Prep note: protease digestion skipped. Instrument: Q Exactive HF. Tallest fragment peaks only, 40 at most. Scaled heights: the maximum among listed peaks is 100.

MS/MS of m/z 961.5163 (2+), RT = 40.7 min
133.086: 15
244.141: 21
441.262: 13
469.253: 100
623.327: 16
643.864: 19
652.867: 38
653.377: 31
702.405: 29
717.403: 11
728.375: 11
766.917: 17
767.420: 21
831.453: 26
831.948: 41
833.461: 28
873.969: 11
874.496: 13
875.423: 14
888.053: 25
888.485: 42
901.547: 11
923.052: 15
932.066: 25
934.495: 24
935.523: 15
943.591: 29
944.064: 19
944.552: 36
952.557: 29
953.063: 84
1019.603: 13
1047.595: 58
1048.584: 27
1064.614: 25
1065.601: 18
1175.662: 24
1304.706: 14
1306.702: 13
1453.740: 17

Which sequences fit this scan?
{"RSPGAPGPLTLKEVEELE": "confident"}

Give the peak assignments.
244.141 (b2), 469.253 (b5), 623.327 (b7), 643.864 (b13-H2O^2+), 652.867 (b13^2+), 702.405 (b14^2+), 766.917 (b15^2+), 767.420 (b15^2+ 13C), 831.453 (b16^2+), 831.948 (b16^2+ 13C), 833.461 (b9), 875.423 (y7), 934.495 (b10), 1019.603 (a11), 1047.595 (b11)

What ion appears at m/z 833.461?
At m/z 833.461 the ion is b9, which denotes the first 9 residues (RSPGAPGPL), charge 1+.

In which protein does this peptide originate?
Zyxin (ZYX, Q15942), residues 343 to 360.